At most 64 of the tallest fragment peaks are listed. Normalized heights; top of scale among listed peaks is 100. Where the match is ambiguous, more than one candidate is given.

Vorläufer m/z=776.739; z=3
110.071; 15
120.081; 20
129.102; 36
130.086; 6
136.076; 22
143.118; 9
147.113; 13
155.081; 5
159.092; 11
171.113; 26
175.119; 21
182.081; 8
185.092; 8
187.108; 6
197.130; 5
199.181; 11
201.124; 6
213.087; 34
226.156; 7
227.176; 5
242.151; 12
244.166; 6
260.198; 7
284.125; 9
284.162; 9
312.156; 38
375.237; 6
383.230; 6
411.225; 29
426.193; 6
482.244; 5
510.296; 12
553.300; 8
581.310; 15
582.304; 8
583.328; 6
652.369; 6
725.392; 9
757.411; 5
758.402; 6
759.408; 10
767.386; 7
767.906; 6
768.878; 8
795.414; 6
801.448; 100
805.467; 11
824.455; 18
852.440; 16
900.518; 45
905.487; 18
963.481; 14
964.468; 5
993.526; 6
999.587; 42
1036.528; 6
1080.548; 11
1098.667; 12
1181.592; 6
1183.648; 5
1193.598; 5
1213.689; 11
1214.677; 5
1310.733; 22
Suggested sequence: GPKVDIDVPDVNVQGPDWHLK
Confidence: 0.99
Modifications: none | Chemical formula: C105H162N28O32 | Protein match: Neuroblast differentiation-associated protein AHNAK (AHNAK, Q09666) | Stretches of unproven order: G1-P2, K3-D7, P9-D10, N12-Q14, P16-D17, W18-H19
Fragment annotation: [(110.071, "imm. H"), (129.102, "y1-18"), (130.086, "y1-17"), (147.113, "y1"), (155.081, "b2"), (159.092, "imm. W"), (260.198, "y2"), (482.244, "y8-17^2"), (583.328, "y4"), (725.392, "b7"), (758.402, "b15-18^2"), (767.386, "b15^2"), (795.414, "y6"), (824.455, "b8"), (852.440, "y7"), (963.481, "y8-17"), (1036.528, "b10"), (1193.598, "y10")]

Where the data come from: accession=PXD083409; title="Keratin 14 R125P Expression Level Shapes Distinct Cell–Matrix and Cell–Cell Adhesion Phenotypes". Derived from Homo sapiens. Experimental condition: material: integrin adhesion complexes from keratinocytes; time: 72 h culture; extract: DTBP-crosslinked integrin adhesion complex isolation, in-gel trypsin digestion. Protein cleavage by trypsin. The spectra were recorded on Q Exactive HF.